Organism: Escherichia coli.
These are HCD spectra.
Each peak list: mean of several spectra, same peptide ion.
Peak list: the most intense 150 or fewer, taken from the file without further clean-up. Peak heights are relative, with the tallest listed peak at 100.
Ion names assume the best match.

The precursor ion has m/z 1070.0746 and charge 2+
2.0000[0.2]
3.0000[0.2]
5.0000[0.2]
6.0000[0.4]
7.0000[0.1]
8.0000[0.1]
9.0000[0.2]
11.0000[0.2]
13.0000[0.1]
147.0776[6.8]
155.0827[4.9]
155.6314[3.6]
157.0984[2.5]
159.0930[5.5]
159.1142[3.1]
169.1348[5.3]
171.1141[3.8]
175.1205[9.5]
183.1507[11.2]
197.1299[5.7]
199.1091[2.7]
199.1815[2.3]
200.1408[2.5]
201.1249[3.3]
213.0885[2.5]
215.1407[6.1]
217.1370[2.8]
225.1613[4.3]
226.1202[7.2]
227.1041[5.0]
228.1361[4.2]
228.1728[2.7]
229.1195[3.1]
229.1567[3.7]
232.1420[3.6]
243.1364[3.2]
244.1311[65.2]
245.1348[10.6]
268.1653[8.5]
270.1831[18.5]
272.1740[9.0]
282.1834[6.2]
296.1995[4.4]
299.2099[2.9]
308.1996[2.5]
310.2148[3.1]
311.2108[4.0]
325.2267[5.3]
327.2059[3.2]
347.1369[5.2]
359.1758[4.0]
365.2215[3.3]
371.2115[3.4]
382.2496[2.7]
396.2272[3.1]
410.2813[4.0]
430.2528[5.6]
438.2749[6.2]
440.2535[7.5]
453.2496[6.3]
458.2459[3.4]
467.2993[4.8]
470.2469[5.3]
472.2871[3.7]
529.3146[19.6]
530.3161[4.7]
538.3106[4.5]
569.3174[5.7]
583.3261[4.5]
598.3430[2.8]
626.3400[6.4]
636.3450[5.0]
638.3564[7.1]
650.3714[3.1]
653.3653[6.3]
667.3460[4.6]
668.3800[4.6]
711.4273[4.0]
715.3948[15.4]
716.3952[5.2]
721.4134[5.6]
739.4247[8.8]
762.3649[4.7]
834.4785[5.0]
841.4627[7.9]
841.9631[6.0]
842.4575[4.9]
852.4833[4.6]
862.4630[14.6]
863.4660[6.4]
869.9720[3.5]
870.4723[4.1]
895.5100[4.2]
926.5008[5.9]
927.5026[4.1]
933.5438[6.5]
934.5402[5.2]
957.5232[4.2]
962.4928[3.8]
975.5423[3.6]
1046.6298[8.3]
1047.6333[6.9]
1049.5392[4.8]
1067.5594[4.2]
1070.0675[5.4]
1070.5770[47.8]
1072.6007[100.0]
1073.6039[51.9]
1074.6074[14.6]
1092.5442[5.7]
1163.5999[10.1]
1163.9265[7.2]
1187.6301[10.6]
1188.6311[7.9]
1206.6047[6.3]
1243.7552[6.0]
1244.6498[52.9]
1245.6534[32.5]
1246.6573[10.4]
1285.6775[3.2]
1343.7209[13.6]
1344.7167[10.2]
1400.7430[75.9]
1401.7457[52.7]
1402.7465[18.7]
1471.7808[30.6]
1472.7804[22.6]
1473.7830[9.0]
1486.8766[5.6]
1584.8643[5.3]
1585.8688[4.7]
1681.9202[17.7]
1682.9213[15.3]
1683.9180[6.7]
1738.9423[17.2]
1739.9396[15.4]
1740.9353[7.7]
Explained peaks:
| m/z | ion |
|---|---|
| 272.1740 | y2 +RP |
| 472.2871 | y4 +TV |
| 529.3146 | y5 +G |
| 715.3948 | y6 +W |
| 862.4630 | y7 +F |
| 975.5423 | y8 +I |
| 1072.6007 | y9 +P |
| 1187.6301 | y10 +D |
| 1244.6498 | y11 +G |
| 1343.7209 | y12 +V |
| 1400.7430 | y13 +G |
| 1471.7808 | y14 +A |
| 1584.8643 | y15 +L |
| 1681.9202 | y16 +P |
| 841.4627 | y16++ |
| 1738.9423 | y17 +G |
| 869.9720 | y17++ |
| 157.0984 | b2 +VG |
| 270.1831 | b3 +L |
| 458.2459 | b5 +MG |
| 668.3800 | b7 +PL |
| 739.4247 | b8 +A |
| 895.5100 | b10 +GV |
| 1067.5594 | b12 +GD |
| 650.3714 | b7-H2O |
| 721.4134 | b8-H2O |
| 430.2528 | a5 |
| 711.4273 | a8 |
| 1070.0675 | precursor++ |
| 155.0827 | internal GP |
| 171.1141 | internal GL |
| 201.1249 | internal TV |
| 213.0885 | internal DP |
| 217.1370 | internal LM-CO |
| 228.1361 | internal AGV |
| 245.1348 | internal LM |
| 268.1653 | internal GPL |
| 282.1834 | internal PLA |
| 359.1758 | internal GLMG |
| 438.2749 | internal PLAGV |
| 159.0930 | imm(W) |
| 530.3161 | y5 M+1 |
| 716.3952 | y6 M+1 |
| 841.9631 | y16++ M+1 |
| 842.4575 | y16++ M+2 |
| 863.4660 | y7 M+1 |
| 870.4723 | y17++ M+1 |
| 1073.6039 | y9 M+1 |
| 1074.6074 | y9 M+2 |
| 1188.6311 | y10 M+1 |
| 1245.6534 | y11 M+1 |
| 1246.6573 | y11 M+2 |
| 1344.7167 | y12 M+1 |
| 1401.7457 | y13 M+1 |
| 1402.7465 | y13 M+2 |
| 1472.7804 | y14 M+1 |
| 1473.7830 | y14 M+2 |
| 1585.8688 | y15 M+1 |
| 1682.9213 | y16 M+1 |
| 1683.9180 | y16 M+2 |
| 1739.9396 | y17 M+1 |
| 1740.9353 | y17 M+2 |
Candidates, best first:
1. VGLMGPLAGVGDPIFWGTVRP, confident
PTMs: none
Chemical formula: C100H155N25O25S
Calculated mass: 2138.1347 Da
Bond coverage: 17 of 20
Source protein: PTS system mannose-specific EIID component (manZ, P69805)
Position in protein: 109-129
Species: Escherichia coli